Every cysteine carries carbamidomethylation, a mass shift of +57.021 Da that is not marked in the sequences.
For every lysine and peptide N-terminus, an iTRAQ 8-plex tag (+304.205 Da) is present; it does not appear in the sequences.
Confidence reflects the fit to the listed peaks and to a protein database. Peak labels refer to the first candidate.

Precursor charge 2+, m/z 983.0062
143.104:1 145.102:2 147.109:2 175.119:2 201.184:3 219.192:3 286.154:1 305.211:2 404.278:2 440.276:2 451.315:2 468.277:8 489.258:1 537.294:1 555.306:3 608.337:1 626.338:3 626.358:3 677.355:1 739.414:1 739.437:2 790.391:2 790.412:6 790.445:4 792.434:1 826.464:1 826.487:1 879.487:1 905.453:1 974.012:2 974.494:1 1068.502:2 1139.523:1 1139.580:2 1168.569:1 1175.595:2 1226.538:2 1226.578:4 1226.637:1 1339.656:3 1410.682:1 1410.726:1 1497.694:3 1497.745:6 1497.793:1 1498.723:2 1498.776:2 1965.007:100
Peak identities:
- y1+, 175.119
- y3+, 489.258
- y6+, 790.412
- y7+, 905.453
- y8+, 1068.502
- y10+, 1226.578
- y11+, 1339.656
- y12+, 1410.682
- y13+, 1497.745
- b1+, 468.277
- b2+, 555.306
- b3+, 626.338
- b4+, 739.437
- b5+, 826.464
- b8+, 1175.595
- y2-NH3+, 286.154
- b2-H2O+, 537.294
- b3-H2O+, 608.337
- b6-H2O+, 879.487
- a1+, 440.276
- prec-H2O++, 974.012
- prec-NH3++, 974.494
- prec+, 1965.007
- tag ion, 305.211
Candidate: YSALSAYDLSTWQR
Probability: 99%
PTMs: only the fixed ones
Monoisotopic mass: 1963.9946 Da
Error: +1.6 ppm
Bond coverage: 10 of 13

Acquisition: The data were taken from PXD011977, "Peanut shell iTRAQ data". Organism of origin: Arachis hypogaea. The sample: run type: fraction series; material: shell; extract: high-pH reversed-phase peptide fraction; itraq channels: mixed treatment conditions. Cleavage enzyme: trypsin. What were the spectra measured on? TripleTOF 5600.